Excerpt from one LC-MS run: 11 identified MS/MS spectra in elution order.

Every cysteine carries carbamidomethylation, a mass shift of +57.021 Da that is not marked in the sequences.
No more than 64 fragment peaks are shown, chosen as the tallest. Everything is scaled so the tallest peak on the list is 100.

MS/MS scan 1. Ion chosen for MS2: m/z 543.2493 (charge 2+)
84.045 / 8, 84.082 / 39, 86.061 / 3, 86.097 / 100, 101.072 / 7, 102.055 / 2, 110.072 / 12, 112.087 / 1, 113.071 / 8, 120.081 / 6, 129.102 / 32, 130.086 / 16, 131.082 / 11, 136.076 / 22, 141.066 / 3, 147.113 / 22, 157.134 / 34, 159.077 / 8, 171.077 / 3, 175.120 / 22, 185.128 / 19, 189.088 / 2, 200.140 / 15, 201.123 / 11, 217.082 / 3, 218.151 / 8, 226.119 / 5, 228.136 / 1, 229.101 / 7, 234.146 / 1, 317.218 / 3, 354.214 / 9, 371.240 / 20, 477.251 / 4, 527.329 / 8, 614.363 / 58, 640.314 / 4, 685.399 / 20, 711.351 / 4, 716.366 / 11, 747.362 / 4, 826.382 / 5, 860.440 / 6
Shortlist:
* GTTDAYCVAK [0.99]
Explained intensity: 35%
Precursor neutral mass: 1084.484 Da
Fragment matches: 84.082 imm. K-NH3; 129.102 y1-H2O; 130.086 y1-NH3; 131.082 a2; 136.076 imm. Y; 141.066 b2-H2O; 147.113 y1; 159.077 b2; 200.140 y2-H2O; 201.123 y2-NH3; 218.151 y2; 317.218 y3; 477.251 y4; 640.314 y5; 711.351 y6; 826.382 y7

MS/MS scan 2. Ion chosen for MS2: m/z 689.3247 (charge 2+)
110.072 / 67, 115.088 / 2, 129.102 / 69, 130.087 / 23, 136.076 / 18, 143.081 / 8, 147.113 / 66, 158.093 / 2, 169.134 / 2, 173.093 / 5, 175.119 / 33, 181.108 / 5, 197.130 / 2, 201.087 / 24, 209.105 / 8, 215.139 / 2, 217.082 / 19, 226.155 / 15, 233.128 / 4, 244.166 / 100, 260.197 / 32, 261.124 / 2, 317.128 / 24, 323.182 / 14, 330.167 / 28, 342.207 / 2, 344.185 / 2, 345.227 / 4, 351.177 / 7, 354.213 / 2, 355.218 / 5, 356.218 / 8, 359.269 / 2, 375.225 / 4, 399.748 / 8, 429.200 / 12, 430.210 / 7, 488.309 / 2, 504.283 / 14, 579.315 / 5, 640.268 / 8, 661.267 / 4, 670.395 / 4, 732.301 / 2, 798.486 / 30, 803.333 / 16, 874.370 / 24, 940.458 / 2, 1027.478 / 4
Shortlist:
* AAAHSSDYAPYPK [0.99]
Explained intensity: 63%
Precursor neutral mass: 1376.635 Da
Fragment matches: 110.072 imm. H; 115.088 a2; 129.102 y1-H2O; 130.087 y1-NH3; 136.076 imm. Y; 143.081 b2; 147.113 y1; 181.108 int. AH-CO; 209.105 int. AH; 226.155 y2-H2O; 233.128 int. PY-CO; 244.166 y2; 261.124 int. PY; 323.182 a4; 351.177 b4; 504.283 y4; 640.268 b7; 803.333 b8; 874.370 b9; 1027.478 y9

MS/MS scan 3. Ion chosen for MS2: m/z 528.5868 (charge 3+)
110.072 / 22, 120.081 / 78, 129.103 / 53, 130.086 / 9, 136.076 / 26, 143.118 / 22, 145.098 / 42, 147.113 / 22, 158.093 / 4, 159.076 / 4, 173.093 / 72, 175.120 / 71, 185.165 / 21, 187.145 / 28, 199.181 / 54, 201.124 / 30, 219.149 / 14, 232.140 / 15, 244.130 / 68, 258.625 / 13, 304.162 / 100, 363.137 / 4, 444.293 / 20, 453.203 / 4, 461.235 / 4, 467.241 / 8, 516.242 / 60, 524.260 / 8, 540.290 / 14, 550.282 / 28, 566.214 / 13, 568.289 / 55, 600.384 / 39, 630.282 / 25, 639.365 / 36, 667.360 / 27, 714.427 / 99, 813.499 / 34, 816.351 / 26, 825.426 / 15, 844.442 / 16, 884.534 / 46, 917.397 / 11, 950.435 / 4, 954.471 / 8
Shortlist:
* RYFTVTGENPDER [0.99]
Explained intensity: 47%
Precursor neutral mass: 1582.739 Da
Fragment matches: 120.081 imm. F; 136.076 imm. Y; 158.093 y1-NH3; 159.076 int. TG; 175.120 y1; 201.124 int. TV; 258.625 y4++; 304.162 y2; 467.241 b3; 516.242 y4; 540.290 a4; 550.282 b4-H2O; 568.289 b4; 630.282 y5; 639.365 a5; 667.360 b5; 816.351 y7; 825.426 b7; 917.397 y8; 954.471 b8
Another precursor seems to contribute: TAAVNGVLVGR (2+, m/z 528.81): 173.093 b2; 232.140 y2; 244.130 b3; 444.293 y4; 600.384 y6; 714.427 y7; 813.499 y8; 884.534 y9

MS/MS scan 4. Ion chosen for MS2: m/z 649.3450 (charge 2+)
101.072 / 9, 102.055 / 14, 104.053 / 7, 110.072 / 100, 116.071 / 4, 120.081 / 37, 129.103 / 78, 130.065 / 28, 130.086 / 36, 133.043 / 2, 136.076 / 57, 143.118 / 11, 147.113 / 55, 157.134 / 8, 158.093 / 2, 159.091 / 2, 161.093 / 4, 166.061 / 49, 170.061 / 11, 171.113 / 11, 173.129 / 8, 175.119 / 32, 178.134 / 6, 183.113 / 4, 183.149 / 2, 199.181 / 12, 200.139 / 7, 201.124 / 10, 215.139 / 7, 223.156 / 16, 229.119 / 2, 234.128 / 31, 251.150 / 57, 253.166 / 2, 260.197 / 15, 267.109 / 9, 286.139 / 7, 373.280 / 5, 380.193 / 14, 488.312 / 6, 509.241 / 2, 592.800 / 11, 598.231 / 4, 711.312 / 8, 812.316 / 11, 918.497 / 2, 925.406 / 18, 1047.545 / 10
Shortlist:
* IHEEMAVDLIK [0.99]
Explained intensity: 60%
Precursor neutral mass: 1296.675 Da
Fragment matches: 102.055 imm. E; 104.053 imm. M; 110.072 imm. H; 129.103 y1-H2O; 130.086 y1-NH3; 143.118 int. AV-CO; 147.113 y1; 171.113 int. AV; 201.124 int. DL-CO; 223.156 a2; 229.119 int. DL; 251.150 b2; 260.197 y2; 267.109 int. HE; 286.139 int. AVD; 373.280 y3; 380.193 b3; 488.312 y4; 509.241 b4; 592.800 y10++; 711.312 b6; 918.497 y8; 925.406 b8; 1047.545 y9

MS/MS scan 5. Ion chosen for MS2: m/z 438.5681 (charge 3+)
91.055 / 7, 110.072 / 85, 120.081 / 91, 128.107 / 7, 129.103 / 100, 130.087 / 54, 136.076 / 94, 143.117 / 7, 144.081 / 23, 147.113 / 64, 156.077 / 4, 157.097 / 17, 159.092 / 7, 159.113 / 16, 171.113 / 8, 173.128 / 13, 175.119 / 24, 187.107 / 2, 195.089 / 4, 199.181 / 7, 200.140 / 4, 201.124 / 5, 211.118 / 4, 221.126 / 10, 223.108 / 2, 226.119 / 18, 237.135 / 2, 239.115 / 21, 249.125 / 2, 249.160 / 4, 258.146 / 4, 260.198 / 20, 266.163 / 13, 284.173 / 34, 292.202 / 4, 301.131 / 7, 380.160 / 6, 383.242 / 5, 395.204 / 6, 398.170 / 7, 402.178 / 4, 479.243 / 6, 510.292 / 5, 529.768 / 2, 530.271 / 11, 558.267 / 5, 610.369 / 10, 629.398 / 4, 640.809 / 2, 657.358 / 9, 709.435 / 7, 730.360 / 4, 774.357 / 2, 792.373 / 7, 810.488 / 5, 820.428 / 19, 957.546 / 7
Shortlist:
* VGVTHYFSYLK [0.99]
Explained intensity: 69%
Precursor neutral mass: 1312.682 Da
Fragment matches: 110.072 imm. H; 120.081 imm. F; 129.103 a2; 130.087 y1-NH3; 136.076 imm. Y; 147.113 y1; 157.097 b2; 173.128 int. VT-CO; 201.124 int. VT; 211.118 int. TH-CO; 239.115 int. TH; 260.198 y2; 301.131 int. HY; 380.160 int. YFS-H2O; 395.204 int. GVTH; 398.170 int. YFS; 402.178 int. THY; 479.243 y7++; 510.292 y4; 529.768 y8++; 657.358 y5; 820.428 y6
Another precursor seems to contribute: LGSVFTVNLVHK (3+, m/z 438.59): 171.113 b2; 258.146 b3; 284.173 y2; 383.242 y3; 610.369 y5; 709.435 y6; 810.488 y7; 957.546 y8

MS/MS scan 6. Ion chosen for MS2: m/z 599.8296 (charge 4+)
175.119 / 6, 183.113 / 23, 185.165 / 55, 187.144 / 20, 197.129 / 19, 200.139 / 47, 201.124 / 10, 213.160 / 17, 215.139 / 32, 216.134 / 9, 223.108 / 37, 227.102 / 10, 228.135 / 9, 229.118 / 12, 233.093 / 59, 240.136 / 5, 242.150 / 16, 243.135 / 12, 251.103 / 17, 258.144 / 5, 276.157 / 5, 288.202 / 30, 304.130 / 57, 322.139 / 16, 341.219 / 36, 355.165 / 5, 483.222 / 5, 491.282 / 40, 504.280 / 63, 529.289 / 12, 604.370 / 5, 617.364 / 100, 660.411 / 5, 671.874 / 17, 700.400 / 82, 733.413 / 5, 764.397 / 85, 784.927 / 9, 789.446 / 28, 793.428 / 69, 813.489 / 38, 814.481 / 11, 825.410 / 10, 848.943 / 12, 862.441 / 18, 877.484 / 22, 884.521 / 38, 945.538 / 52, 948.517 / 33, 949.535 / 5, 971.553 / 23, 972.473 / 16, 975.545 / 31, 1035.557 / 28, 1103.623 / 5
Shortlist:
* VLQVEIEPEQQKLEEISKEK [0.99]
Explained intensity: 24%
Precursor neutral mass: 2395.289 Da
Fragment matches: 185.165 a2; 213.160 b2; 258.144 y2-H2O; 276.157 y2; 341.219 b3; 355.165 int. PEQ; 483.222 int. PEQQ; 491.282 y4; 529.289 y13+++; 604.370 y5; 671.874 y11-NH3++; 733.413 y6; 784.927 y13-NH3++; 793.428 y13++; 848.943 y14-H2O++; 862.441 y7; 975.545 y8; 1103.623 y9
Another precursor seems to contribute: YSALM[Oxidation]LSELR (2+, m/z 599.81): 175.119 y1; 251.103 b2; 288.202 y2; 322.139 b3; 504.280 y4; 617.364 y5; 764.397 y6; 877.484 y7; 948.517 y8; 1035.557 y9

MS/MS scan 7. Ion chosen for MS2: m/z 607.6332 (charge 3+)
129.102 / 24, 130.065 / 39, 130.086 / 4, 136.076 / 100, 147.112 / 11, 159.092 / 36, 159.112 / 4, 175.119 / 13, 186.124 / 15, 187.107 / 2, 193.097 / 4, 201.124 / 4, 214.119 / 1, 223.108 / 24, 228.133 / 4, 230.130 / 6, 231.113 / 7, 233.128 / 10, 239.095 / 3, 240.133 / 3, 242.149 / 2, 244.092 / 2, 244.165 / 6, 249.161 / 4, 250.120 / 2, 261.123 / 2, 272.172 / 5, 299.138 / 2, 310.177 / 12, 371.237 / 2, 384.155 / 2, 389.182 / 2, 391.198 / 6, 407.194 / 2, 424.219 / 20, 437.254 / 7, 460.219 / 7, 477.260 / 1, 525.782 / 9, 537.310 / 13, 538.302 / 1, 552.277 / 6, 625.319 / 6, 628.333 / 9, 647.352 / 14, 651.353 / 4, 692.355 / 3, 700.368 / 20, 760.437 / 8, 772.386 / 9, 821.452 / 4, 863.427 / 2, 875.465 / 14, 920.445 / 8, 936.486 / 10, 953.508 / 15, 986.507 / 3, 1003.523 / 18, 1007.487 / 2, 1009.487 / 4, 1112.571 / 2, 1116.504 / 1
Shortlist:
* KQIEEWSGYYINYK [0.99]
Explained intensity: 48%
Precursor neutral mass: 1819.878 Da
Fragment matches: 129.102 y1-H2O; 130.086 y1-NH3; 136.076 imm. Y; 147.112 y1; 159.092 imm. W; 228.133 int. IN; 240.133 b2-NH3; 242.149 int. QI; 310.177 y2; 384.155 int. GYY; 391.198 int. YIN; 407.194 y3-NH3; 424.219 y3; 537.310 y4; 628.333 b5; 700.368 y5; 863.427 y6; 920.445 y7; 1007.487 y8
Another precursor seems to contribute: QFDGLVDVYR (2+, m/z 606.31): 175.119 y1; 437.254 y3; 552.277 y4; 821.452 y7; 936.486 y8

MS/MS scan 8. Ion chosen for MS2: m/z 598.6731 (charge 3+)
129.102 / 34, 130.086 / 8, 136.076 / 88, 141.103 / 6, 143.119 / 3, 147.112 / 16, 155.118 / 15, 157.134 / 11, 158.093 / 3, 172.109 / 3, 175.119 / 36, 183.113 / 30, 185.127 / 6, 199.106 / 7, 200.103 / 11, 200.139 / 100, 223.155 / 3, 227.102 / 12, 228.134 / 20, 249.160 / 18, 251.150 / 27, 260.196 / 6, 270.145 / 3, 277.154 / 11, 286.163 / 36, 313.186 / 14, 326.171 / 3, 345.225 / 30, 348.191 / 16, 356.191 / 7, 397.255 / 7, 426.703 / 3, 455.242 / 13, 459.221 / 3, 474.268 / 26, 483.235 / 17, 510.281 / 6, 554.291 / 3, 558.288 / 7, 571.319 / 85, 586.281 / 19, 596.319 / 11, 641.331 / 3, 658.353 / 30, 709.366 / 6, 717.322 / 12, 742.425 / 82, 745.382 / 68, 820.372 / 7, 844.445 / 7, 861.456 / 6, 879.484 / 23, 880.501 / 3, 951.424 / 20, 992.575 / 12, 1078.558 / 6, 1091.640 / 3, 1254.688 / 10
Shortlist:
* NLQAIYVLHPTFHLK [0.99]
Explained intensity: 44%
Precursor neutral mass: 1792.997 Da
Fragment matches: 129.102 y1-H2O; 130.086 y1-NH3; 136.076 imm. Y; 147.112 y1; 200.139 a2; 228.134 b2; 260.196 y2; 313.186 int. LQA; 348.191 int. AIY; 356.191 b3; 397.255 y3; 483.235 int. HPTF; 596.319 int. PTFHL; 742.425 y6; 879.484 y7; 992.575 y8; 1091.640 y9; 1254.688 y10
Another precursor seems to contribute: MGFLHMYAVSSPEVAR (3+, m/z 598.96): 175.119 y1; 345.225 y3; 474.268 y4; 571.319 y5; 586.281 b5; 658.353 y6; 717.322 b6; 745.382 y7; 951.424 b8; 1078.558 y10

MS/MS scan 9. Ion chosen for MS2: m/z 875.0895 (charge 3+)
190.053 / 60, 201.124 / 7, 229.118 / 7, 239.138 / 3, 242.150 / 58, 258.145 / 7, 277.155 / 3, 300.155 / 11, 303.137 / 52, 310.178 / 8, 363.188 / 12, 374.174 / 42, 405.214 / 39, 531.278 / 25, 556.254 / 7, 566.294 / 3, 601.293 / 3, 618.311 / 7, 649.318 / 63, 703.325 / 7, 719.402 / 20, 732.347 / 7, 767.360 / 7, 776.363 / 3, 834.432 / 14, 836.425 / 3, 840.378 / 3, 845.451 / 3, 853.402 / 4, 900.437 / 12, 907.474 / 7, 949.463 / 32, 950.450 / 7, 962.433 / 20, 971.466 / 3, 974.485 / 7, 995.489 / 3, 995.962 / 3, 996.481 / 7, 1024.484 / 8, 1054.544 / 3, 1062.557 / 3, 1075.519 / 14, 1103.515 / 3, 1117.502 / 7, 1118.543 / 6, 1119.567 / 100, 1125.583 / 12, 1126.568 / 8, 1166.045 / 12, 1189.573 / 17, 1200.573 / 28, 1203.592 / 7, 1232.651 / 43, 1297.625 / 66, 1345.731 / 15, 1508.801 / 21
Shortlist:
* [Acetyl]-M[Oxidation]LAIFHEAFAHPPEELNSPASEK [0.99]
Explained intensity: 47%
Precursor neutral mass: 2622.247 Da
Fragment matches: 190.053 b1; 239.138 b2-CH4SO; 258.145 y2-H2O; 303.137 b2; 310.178 b3-CH4SO; 363.188 y3; 374.174 b3; 531.278 y5; 618.311 y6; 649.318 y12++; 732.347 y7; 836.425 b7-CH4SO; 853.402 y16-H2O++; 900.437 b7; 907.474 b8-CH4SO; 971.466 b8; 974.485 y9; 1103.515 y10; 1118.543 b9; 1166.045 b21-NH3++; 1189.573 b10; 1200.573 y11; 1297.625 y12

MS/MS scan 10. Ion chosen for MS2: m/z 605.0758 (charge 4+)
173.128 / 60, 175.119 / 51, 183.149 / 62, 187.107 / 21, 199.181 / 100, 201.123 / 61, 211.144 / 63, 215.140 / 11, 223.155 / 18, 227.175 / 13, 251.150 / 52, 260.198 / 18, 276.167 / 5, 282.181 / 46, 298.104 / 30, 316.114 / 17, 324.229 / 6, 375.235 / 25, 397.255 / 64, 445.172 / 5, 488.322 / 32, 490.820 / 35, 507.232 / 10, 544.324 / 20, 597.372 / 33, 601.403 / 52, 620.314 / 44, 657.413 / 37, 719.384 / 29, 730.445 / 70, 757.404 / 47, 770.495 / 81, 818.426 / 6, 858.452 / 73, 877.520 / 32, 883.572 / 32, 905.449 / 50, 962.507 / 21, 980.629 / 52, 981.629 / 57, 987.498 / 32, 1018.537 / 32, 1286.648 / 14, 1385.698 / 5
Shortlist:
* VSLISGPQHLVADLETCSLHLK [0.90]
Explained intensity: 22%
Precursor neutral mass: 2416.274 Da
Fragment matches: 187.107 b2; 260.198 y2; 282.181 b3-H2O; 397.255 y3; 597.372 y5; 757.404 y6; 818.426 y14++; 858.452 y7; 987.498 y8; 1286.648 y11; 1385.698 y12
Another precursor seems to contribute: IIPLIIFHLK (2+, m/z 603.90): 227.175 b2; 324.229 b3; 544.324 y4; 657.413 y5; 770.495 y6; 883.572 y7; 980.629 y8

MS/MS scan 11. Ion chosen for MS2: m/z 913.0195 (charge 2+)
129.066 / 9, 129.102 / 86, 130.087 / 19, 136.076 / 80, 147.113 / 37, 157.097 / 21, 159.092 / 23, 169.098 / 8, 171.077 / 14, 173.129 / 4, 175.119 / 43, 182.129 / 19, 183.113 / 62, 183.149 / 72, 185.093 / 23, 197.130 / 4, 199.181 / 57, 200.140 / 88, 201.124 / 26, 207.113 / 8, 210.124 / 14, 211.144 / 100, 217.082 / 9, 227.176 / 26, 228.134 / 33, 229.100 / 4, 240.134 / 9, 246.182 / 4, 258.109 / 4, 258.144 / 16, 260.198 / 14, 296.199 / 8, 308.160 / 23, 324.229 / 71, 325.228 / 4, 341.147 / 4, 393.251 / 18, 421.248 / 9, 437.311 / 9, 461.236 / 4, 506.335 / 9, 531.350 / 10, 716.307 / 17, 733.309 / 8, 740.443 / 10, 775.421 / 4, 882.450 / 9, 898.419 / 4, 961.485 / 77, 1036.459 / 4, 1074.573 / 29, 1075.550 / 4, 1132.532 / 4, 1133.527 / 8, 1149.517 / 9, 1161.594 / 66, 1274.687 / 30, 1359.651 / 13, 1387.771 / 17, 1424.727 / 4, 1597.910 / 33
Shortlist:
* QVPLLLSIGEEDTALVK [0.99]
Explained intensity: 47%
Precursor neutral mass: 1824.024 Da
Fragment matches: 129.102 y1-H2O; 130.087 y1-NH3; 147.113 y1; 200.140 a2; 210.124 b2-H2O; 228.134 b2; 240.134 int. SIG-H2O; 246.182 y2; 258.144 int. SIG; 308.160 b3-NH3; 324.229 int. PLL; 421.248 b4-NH3; 437.311 int. PLLL; 531.350 y5; 775.421 y7; 961.485 y9; 1074.573 y10; 1161.594 y11; 1274.687 y12; 1387.771 y13; 1597.910 y15

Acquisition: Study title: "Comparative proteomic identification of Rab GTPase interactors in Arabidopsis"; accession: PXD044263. Species: Arabidopsis thaliana. Experimental condition: strain: Col-0; material: roots; treatment: naphthyl acetic acid; dose: 5 µM; time: 3 days after treatment (17 days growth); medium: 0.3x Murashige and Skoog, 1% sucrose, liquid; extract: anti-GFP co-immunoprecipitation of crosslinked microsomes. The peptides result from digestion with trypsin. Acquisition instrument: Q Exactive.